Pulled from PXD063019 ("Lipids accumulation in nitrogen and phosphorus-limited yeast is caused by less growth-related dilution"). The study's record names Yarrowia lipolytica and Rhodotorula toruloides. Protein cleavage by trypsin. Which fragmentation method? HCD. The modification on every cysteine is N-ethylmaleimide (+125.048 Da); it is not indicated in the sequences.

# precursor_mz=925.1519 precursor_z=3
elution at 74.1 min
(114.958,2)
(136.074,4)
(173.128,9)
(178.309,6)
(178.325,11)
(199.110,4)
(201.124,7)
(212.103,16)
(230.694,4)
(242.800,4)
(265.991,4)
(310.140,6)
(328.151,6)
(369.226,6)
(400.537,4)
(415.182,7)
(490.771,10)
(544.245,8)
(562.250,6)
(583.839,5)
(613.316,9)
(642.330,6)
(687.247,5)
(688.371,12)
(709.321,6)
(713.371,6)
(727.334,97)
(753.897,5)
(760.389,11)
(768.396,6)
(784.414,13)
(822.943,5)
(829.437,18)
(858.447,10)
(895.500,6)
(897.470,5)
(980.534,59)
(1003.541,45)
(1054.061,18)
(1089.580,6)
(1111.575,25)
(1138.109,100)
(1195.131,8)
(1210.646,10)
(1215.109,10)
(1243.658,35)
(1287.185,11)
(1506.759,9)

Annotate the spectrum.
y3 (369.23), y6 (713.37), y7 (784.41), y9 (980.53), y9^2 (490.77), y10 (1111.58), y11 (1210.65), y19^2 (1003.54), y20^2 (1054.06), y21^2 (1089.58), y22^2 (1138.11), y23^2 (1195.13), y24^2 (1243.66), y24^3 (829.44), y25^2 (1287.19), y25^3 (858.45), b2 (201.12), b8 (768.40), b18^2 (897.47), b17-18^2 (822.94), a2 (173.13), internal TP (199.11), internal PN (212.10)

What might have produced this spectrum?
SLSPNPATPSRPSASLVMPVAAWSPPR
Match probability: 99%
Runners-up: none found